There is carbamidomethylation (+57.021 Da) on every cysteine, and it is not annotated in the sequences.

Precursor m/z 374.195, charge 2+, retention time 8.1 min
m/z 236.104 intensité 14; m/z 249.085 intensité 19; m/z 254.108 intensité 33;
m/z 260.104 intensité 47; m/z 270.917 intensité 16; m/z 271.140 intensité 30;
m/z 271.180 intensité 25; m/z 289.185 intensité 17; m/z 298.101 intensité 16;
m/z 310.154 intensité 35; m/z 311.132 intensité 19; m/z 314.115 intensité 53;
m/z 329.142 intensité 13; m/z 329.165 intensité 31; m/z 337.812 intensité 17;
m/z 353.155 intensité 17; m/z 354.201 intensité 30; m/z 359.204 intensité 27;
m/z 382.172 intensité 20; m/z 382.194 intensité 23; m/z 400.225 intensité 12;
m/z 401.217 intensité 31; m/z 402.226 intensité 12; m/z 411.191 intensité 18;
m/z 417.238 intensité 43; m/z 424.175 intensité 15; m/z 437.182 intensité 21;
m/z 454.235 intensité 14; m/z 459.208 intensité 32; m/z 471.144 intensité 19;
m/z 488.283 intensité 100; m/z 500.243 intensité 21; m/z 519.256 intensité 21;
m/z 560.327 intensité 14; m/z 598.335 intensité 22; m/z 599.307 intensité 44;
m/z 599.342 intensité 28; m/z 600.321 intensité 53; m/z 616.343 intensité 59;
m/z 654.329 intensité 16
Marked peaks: 289.185 [y3 +AAK], 417.238 [y4 +Q], 488.283 [y5 +A], 616.343 [y6 +Q], 260.104 [b2 +MQ], 459.208 [b4 +AQ], 400.225 [y4-NH3], 599.307 [y6-NH3], 314.115 [b3-NH3], 271.140 [AQA internal]
Top candidate: MQAQAAK
Assignment confidence: confident, 98%
Modified residues: none
Cleavages seen: 4 of 6
Source protein: Glycine--tRNA ligase beta subunit (glyS, A0A0H3C804)
Organism: Caulobacter vibrioides
Observed mass: 746.375 Da
Residues whose order the peaks leave open: A5-K7

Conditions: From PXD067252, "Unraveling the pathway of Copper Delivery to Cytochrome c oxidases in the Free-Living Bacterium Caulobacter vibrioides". The sample is from Caulobacter vibrioides NA1000. Sample details: strain: NA1000; material: whole cells. Digestion of the proteins employed trypsin. Acquired on timsTOF Pro.